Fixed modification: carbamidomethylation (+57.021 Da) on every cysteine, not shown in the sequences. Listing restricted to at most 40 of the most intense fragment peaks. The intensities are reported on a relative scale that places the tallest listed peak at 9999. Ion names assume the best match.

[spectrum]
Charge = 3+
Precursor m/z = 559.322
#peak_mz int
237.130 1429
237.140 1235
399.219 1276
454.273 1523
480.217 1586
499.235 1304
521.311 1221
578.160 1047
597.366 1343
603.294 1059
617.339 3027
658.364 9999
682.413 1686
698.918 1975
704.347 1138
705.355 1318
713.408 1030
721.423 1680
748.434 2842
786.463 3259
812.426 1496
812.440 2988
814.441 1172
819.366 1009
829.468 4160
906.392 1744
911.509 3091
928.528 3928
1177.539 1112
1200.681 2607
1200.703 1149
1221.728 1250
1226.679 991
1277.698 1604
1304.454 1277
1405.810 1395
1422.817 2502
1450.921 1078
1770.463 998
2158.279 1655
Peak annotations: b2 237.130, int(PVTT) 399.219, y4 454.273, y9 2+ 521.311, b6-H2O 617.339, y6 658.364, b7 748.434, y7-NH3 812.440, y7 829.468, y8-NH3 911.509, y8 928.528, y11-NH3 1226.679, y13-NH3 1422.817
Putative peptide: VHPVTTLVK(carb)GFHGIK
Assignment confidence: low
Precursor neutral mass: 1674.944 Da

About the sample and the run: Species of origin: Mus musculus. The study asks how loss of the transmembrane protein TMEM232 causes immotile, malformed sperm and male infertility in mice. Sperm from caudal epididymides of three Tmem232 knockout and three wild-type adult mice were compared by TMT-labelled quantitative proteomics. Sample details: material: sperm from caudal epididymis; time: 8 weeks old; multiplexed genotypes: Tmem232 knockout and wild type. Digestion of the proteins employed trypsin. MS instrument: timsTOF Pro. These are deconvoluted peaks, so an ion of higher charge, the precursor included, can appear at its 1+ m/z.